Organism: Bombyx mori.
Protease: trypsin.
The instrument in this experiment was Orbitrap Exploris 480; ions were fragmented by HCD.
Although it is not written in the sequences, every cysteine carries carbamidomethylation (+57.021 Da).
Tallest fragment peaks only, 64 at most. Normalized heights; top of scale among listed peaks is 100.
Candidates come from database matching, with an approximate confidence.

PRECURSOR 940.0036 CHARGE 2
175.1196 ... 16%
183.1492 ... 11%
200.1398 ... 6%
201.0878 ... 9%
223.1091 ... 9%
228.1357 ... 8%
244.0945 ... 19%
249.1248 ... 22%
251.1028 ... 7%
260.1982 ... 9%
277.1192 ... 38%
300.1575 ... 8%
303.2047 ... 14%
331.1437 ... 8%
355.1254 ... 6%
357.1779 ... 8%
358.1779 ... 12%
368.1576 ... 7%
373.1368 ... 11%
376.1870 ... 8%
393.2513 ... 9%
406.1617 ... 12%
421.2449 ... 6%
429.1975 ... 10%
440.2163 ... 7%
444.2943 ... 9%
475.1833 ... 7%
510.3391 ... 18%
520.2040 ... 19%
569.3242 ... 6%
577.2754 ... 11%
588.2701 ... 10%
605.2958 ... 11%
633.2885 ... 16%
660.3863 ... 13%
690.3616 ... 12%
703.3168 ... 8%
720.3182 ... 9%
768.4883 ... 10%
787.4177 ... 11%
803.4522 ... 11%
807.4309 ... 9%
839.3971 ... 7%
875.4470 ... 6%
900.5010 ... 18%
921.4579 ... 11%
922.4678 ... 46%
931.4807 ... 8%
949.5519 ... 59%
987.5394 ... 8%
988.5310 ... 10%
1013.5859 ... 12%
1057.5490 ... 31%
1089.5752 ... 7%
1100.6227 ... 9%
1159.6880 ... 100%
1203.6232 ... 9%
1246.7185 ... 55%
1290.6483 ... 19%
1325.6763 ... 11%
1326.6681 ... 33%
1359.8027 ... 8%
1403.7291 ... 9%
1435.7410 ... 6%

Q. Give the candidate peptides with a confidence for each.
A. FEENLSPLPENVHLLK, 0.99

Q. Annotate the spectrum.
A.
y2: 260.1982
y4: 510.3391
y8: 949.5519
y10: 1159.6880
y11: 1246.7185
y12: 1359.8027
b2: 277.1192
b3: 406.1617
b4: 520.2040
b5: 633.2885
b6: 720.3182
a2: 249.1248
a5: 605.2958
precursor-NH3^2: 931.4807
int EEN-H2O: 355.1254
int ENL: 357.1779
int EEN: 373.1368
int PENV: 440.2163
int PENVH: 577.2754
int PENVHL: 690.3616
Likely also present: AVCM[Oxidation]LSNTTAIAEAWAR, 2+, precursor 940.96. Ions: y1 175.1196, b3 331.1437, y10 1089.5752, y12 1290.6483, y13 1403.7291